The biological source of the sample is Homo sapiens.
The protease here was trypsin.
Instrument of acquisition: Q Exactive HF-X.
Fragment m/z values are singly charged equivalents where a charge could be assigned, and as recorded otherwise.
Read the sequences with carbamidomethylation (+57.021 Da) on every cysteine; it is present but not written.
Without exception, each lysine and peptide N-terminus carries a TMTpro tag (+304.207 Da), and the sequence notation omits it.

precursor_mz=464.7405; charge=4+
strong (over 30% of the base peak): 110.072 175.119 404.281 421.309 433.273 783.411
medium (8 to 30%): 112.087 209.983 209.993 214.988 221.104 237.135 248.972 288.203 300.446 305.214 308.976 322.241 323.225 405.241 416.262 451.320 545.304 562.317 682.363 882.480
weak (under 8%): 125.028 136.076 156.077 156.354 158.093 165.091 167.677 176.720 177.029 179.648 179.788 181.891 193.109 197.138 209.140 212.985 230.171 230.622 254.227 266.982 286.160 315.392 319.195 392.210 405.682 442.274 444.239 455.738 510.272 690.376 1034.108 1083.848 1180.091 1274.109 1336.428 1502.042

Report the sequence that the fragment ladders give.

The precursor, m/z 464.7405 with charge state 4+, has neutral mass 1854.933 Da.

y ladder, starting at 19.018 for water plus a proton, read from the C-terminus:
y1 175.119: +156.101 = R
y2 288.203: +113.084 = L/I
y3 416.262: +128.059 = Q
y4 545.304: +129.042 = E
y5 682.363: +137.059 = H
y6 783.411: +101.048 = T
y7 882.480: +99.069 = V
Interval from the last y ion to the full peptide (MH+): 973.46 = a gap of unknown composition

We read the b series from the N-terminus, starting from a proton (1.007):
b1 433.273: +432.266 = Q with the terminal +304.21
b2 562.317: +129.044 = E
b3 690.376: +128.059 = Q

From b 690.376, y 882.480 and the neutral mass: 284.09 = a gap, perhaps H + M(+15.99)

Reading, N- to C-terminus: QEQ[284.09 Da]VTHEQLR (unresolved stretches are given as masses). Leu and Ile weigh the same, so both are written L.

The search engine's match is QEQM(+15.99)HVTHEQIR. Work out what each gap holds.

The gap of 284.09 is M(+15.99)H, calculated 284.094.
Peptide mass: 1854.933 Da (calculated).

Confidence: very strong
What each peak is: {"y1": 175.119, "y2": 288.203, "y3": 416.262, "y4": 545.304, "y5": 682.363, "y6": 783.411, "y6++": 392.210, "y7": 882.480, "y8++": 510.272, "b1": 433.273, "b2": 562.317, "b3": 690.376, "y1-NH3": 158.093, "HV-CO internal": 209.140, "HV internal": 237.135, "immonium H": 110.072, "immonium R-NH3": 112.087, "tag ion": 305.214}